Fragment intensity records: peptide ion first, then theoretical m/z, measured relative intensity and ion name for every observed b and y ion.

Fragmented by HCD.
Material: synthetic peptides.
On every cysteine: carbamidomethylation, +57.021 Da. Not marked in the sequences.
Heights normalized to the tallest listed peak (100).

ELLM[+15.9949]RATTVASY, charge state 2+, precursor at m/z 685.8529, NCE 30
182.08 ... 69 [y1+]; 243.13 ... 9 [b2+]; 269.11 ... 100 [y2+]; 340.15 ... 14 [y3+];
466.75 ... 12 [b8++]; 551.80 ... 8 [b10++]; 831.44 ... 10 [b7+]; 932.49 ... 30 [b8+];
1015.49 ... 8 [y9+]; 1031.56 ... 42 [b9+]; 1102.59 ... 52 [b10+]; 1189.62 ... 11 [b11+]

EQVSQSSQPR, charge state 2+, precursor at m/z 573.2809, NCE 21
258.11 ... 29 [b2+]; 272.17 ... 100 [y2+]; 357.18 ... 19 [b3+]; 395.20 ... 12 [y7++];
400.23 ... 17 [y3+]; 444.73 ... 16 [y8++]; 487.26 ... 19 [y4+]; 572.27 ... 4 [b5+];
574.29 ... 64 [y5+]; 659.30 ... 3 [b6+]; 702.35 ... 23 [y6+]; 789.38 ... 79 [y7+];
874.39 ... 12 [b8+]; 888.45 ... 41 [y8+]

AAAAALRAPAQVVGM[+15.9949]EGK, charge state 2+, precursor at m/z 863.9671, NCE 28
204.13 ... 6 [y2+]; 333.18 ... 3 [y3+]; 537.23 ... 7 [y5+]; 546.32 ... 3 [b12++];
624.36 ... 3 [b14++]; 625.38 ... 4 [b7+]; 636.30 ... 5 [y6+]; 696.42 ... 4 [b8+];
735.37 ... 4 [y7+]; 863.43 ... 100 [y8+]; 992.56 ... 5 [b11+]; 1031.52 ... 4 [y10+];
1091.63 ... 7 [b12+]; 1190.70 ... 15 [b13+]; 1371.74 ... 2 [y13+]; 1523.80 ... 3 [b16+]

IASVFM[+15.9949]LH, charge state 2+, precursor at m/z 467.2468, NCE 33
156.08 ... 100 [y1+]; 185.13 ... 52 [b2+]; 269.16 ... 42 [y2+]; 272.16 ... 13 [b3+];
282.14 ... 3 [y4++]; 416.20 ... 23 [y3+]; 563.26 ... 56 [y4+]; 662.33 ... 12 [y5+];
749.37 ... 42 [y6+]; 820.40 ... 35 [y7+]

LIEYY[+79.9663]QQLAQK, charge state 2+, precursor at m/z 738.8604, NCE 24
147.11 ... 21 [y1+]; 227.18 ... 93 [b2+]; 275.17 ... 24 [y2+]; 346.21 ... 63 [y3+];
356.22 ... 53 [b3+]; 459.29 ... 26 [y4+]; 479.72 ... 4 [y7++]; 519.28 ... 9 [b4+];
561.26 ... 24 [y8++]; 587.35 ... 20 [y5+]; 625.78 ... 94 [y9++]; 682.32 ... 30 [y10++];
715.41 ... 31 [y6+]; 762.31 ... 11 [b5+]; 890.37 ... 5 [b6+]; 958.44 ... 57 [y7+];
1018.43 ... 11 [b7+]; 1121.50 ... 100 [y8+]; 1131.51 ... 16 [b8+]; 1202.55 ... 7 [b9+];
1250.55 ... 58 [y9+]; 1330.61 ... 5 [b10+]; 1363.63 ... 2 [y10+]

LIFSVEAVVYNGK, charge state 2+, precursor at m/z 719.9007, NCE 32
147.11 ... 34 [y1+]; 204.13 ... 17 [y2+]; 227.18 ... 82 [b2+]; 318.18 ... 29 [y3+];
374.24 ... 8 [b3+]; 440.23 ... 3 [y8++]; 461.28 ... 7 [b4+]; 481.24 ... 65 [y4+];
580.31 ... 47 [y5+]; 679.38 ... 24 [y6+]; 750.41 ... 43 [y7+]; 879.46 ... 100 [y8+];
978.53 ... 37 [y9+]; 1065.56 ... 46 [y10+]; 1212.63 ... 49 [y11+]; 1325.71 ... 4 [y12+]

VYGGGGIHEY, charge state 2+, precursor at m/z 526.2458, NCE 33
182.08 ... 8 [y1+]; 263.14 ... 16 [b2+]; 311.12 ... 1 [y2+]; 320.16 ... 2 [b3+];
448.18 ... 53 [y3+]; 476.71 ... 4 [y9++]; 561.27 ... 3 [y4+]; 618.29 ... 4 [y5+];
675.31 ... 7 [y6+]; 732.33 ... 15 [y7+]; 789.35 ... 100 [y8+]; 952.42 ... 26 [y9+]

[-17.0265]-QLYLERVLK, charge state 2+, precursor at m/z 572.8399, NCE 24
147.11 ... 67 [y1+]; 260.20 ... 24 [y2+]; 359.27 ... 5 [y3+]; 379.25 ... 16 [y6++];
388.19 ... 24 [b3+]; 393.71 ... 17 [b6++]; 443.25 ... 9 [b7++]; 460.78 ... 39 [y7++];
501.27 ... 18 [b4+]; 515.37 ... 32 [y4+]; 630.31 ... 7 [b5+]; 644.41 ... 35 [y5+];
757.49 ... 19 [y6+]; 786.41 ... 18 [b6+]; 885.48 ... 53 [b7+]; 998.57 ... 100 [b8+]

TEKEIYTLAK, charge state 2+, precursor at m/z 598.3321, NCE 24
147.11 ... 13 [y1+]; 218.15 ... 12 [y2+]; 231.10 ... 24 [b2+]; 331.23 ... 4 [y3+];
359.19 ... 8 [b3+]; 432.28 ... 7 [y4+]; 433.22 ... 1 [b7++]; 483.29 ... 100 [y8++];
488.24 ... 17 [b4+]; 489.76 ... 3 [b8++]; 525.28 ... 1 [b9++]; 547.81 ... 12 [y9++];
595.34 ... 25 [y5+]; 601.32 ... 12 [b5+]; 708.43 ... 28 [y6+]; 764.38 ... 4 [b6+];
837.47 ... 55 [y7+]; 865.43 ... 3 [b7+]; 965.57 ... 43 [y8+]; 978.51 ... 7 [b8+];
1049.55 ... 10 [b9+]

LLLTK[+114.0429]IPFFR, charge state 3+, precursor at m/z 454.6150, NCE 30
175.12 ... 4 [y1+]; 227.18 ... 23 [b2+]; 283.66 ... 17 [y4++]; 322.19 ... 5 [y2+];
340.26 ... 3 [b3+]; 441.31 ... 2 [b4+]; 461.27 ... 2 [y6++]; 469.26 ... 12 [y3+];
511.79 ... 6 [y7++]; 566.31 ... 100 [y4+]; 568.33 ... 5 [y8++]; 679.39 ... 11 [y5+];
683.45 ... 7 [b5+]; 796.53 ... 1 [b6+]; 921.53 ... 4 [y6+]; 1022.58 ... 2 [y7+]

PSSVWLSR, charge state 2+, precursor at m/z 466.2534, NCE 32
175.12 ... 23 [y1+]; 185.09 ... 16 [b2+]; 262.15 ... 6 [y2+]; 272.12 ... 10 [b3+];
371.19 ... 2 [b4+]; 375.24 ... 10 [y3+]; 561.31 ... 42 [y4+]; 660.38 ... 16 [y5+];
747.41 ... 60 [y6+]; 834.45 ... 100 [y7+]